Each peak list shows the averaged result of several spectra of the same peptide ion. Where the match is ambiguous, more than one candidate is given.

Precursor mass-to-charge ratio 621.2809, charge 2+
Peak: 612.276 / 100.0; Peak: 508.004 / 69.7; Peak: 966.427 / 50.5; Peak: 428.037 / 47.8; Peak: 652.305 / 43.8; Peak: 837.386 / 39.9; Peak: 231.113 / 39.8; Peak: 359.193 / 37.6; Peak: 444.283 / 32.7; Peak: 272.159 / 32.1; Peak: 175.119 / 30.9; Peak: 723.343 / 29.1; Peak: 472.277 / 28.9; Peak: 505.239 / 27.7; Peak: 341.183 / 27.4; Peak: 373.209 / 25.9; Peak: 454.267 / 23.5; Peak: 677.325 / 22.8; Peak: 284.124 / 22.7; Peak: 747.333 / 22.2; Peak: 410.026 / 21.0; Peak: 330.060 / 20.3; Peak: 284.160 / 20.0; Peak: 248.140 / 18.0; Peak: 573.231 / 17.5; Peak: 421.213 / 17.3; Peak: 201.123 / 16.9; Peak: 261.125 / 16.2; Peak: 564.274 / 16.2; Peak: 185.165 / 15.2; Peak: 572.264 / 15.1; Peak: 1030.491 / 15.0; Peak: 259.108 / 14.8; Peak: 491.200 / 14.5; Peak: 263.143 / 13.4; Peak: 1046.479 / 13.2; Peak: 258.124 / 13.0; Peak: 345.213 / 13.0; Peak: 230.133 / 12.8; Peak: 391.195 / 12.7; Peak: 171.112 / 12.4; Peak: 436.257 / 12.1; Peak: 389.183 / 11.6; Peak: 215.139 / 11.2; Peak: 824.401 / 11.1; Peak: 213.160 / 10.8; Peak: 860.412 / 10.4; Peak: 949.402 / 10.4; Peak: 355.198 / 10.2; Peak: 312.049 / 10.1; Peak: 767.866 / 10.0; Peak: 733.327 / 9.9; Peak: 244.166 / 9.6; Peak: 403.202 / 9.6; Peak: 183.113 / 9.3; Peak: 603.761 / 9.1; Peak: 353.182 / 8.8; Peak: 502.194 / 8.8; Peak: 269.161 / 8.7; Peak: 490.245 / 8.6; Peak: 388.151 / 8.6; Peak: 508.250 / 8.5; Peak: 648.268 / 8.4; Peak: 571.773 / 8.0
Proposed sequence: QFENAFNSER (prob. 99%)
Modifications: none
Elemental formula: C53H76N16O19
Calculated mass: 1240.5473 Da
Bond coverage: 7 of 9
Protein match: Periplasmic chaperone PpiD (ppiD, P0ADY1)
Location: 54-63
Residues whose order the peaks leave open: Q1-F2, S8-E9
Fragment assignments:
175.119 → y1+
248.140 → a2+
258.124 → b2-H2O+
259.108 → b2-NH3+
388.151 → b3-NH3+
391.195 → y3+
502.194 → b4-NH3+
505.239 → y4+
573.231 → b5-NH3+
612.276 → prec-H2O++
652.305 → y5+
723.343 → y6+
837.386 → y7+
949.402 → y8-NH3+
966.427 → y8+

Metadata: The origin of the sample is Escherichia coli. Precursors were fragmented using HCD.